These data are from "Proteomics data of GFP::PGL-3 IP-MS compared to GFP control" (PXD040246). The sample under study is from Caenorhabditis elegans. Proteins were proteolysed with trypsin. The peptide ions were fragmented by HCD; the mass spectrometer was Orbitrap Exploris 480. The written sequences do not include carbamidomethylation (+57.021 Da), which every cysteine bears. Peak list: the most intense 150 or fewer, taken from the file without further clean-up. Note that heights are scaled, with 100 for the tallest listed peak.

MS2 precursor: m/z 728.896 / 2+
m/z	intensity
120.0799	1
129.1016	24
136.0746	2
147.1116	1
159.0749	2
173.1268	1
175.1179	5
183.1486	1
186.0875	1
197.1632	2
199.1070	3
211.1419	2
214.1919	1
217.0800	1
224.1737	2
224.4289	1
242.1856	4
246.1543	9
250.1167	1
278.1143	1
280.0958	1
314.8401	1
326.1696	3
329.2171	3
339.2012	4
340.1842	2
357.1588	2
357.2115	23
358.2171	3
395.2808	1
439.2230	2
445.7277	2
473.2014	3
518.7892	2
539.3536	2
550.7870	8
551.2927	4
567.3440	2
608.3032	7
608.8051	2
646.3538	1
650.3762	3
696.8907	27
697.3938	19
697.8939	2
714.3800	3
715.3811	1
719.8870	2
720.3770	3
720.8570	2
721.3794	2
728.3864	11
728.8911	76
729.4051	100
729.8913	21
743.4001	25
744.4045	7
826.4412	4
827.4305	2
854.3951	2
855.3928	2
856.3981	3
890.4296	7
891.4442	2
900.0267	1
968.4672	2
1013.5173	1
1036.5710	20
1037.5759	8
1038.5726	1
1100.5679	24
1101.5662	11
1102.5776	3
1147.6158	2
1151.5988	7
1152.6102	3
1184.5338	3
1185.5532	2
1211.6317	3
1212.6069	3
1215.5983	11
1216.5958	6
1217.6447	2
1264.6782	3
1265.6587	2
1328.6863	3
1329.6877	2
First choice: KIDPIM(ox)PGTLEAR (prob. 99%)
Modifications: oxidation on M6
Monoisotopic mass: 1455.7756 Da
Intensity explained: 64%
Protein: Zygote defective protein 9 (zyg-9, G5EEM5)
Residues: 1241-1253
Protein's organism: Caenorhabditis elegans
Measured neutral mass: 1455.777 Da
Residues the ladder does not order: P4-I5, G8-E11
Peak identities: 159.0749 is int. GT | 175.1179 is y1 | 183.1486 is int. PI-CO | 211.1419 is int. PI | 214.1919 is a2 | 224.1737 is b2-H2O | 242.1856 is b2 | 246.1543 is y2 | 326.1696 is int. IDP | 329.2171 is a3 | 339.2012 is b3-H2O | 340.1842 is b3-NH3 | 357.2115 is b3 | 358.2171 is b3 isotope | 445.7277 is y8²⁺ | 473.2014 is int. DPIM(ox) | 518.7892 is y10-CH4SO²⁺ | 539.3536 is a5 | 550.7870 is y10²⁺ | 551.2927 is y10²⁺ isotope | 567.3440 is b5 | 608.3032 is y11²⁺ | 608.8051 is y11²⁺ isotope | 646.3538 is y6 | 696.8907 is precursor-CH4SO²⁺ | 697.3938 is precursor-CH4SO²⁺ isotope | 697.8939 is precursor-CH4SO²⁺ 2nd isotope | 714.3800 is b6 | 715.3811 is b6 isotope | 719.8870 is precursor-H2O²⁺ | 720.3770 is precursor-NH3²⁺ | 728.8911 is precursor²⁺ | 743.4001 is y7 | 744.4045 is y7 isotope | 826.4412 is y8-CH4SO | 890.4296 is y8 | 1036.5710 is y10-CH4SO | 1037.5759 is y10-CH4SO isotope | 1038.5726 is y10-CH4SO 2nd isotope | 1100.5679 is y10 | 1101.5662 is y10 isotope | 1102.5776 is y10 2nd isotope | 1151.5988 is y11-CH4SO | 1152.6102 is y11-CH4SO isotope | 1211.6317 is b11 | 1215.5983 is y11 | 1216.5958 is y11 isotope | 1264.6782 is y12-CH4SO | 1328.6863 is y12 | 1329.6877 is y12 isotope